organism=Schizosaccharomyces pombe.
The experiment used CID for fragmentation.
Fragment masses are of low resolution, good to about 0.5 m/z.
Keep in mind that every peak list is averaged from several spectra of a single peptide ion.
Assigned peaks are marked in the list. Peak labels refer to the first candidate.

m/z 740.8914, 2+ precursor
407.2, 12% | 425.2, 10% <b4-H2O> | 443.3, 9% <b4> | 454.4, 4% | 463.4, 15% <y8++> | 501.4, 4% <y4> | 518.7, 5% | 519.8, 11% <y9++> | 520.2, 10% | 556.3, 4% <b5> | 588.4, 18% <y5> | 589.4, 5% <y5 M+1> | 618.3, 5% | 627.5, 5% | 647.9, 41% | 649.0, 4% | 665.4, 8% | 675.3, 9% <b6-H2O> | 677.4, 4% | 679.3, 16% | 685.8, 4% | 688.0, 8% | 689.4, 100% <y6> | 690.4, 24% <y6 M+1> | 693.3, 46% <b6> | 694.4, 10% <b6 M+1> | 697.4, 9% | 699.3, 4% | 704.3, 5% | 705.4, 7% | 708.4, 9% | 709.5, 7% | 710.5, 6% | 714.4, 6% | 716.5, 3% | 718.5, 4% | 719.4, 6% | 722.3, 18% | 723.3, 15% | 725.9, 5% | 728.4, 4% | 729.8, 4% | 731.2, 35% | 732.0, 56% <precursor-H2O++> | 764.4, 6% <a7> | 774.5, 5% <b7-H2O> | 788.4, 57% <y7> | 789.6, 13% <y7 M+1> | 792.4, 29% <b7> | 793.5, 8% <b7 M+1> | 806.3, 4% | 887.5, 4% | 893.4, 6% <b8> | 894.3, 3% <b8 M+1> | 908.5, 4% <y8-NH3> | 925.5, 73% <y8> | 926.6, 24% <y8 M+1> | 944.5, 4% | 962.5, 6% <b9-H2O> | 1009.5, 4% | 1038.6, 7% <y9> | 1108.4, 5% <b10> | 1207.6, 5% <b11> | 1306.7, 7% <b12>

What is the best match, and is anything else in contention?
Q[Gln->pyro-Glu]TTEIHVTSQVVR (confident, 99%)

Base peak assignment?
mz=689.4; ion=y6; description=the last 6 residues (TSQVVR), charge 1+

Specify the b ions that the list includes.
b4, b5, b6, b7, b8, b10, b11 and b12.

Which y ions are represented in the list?
y4, y5, y6, y7, y8 and y9.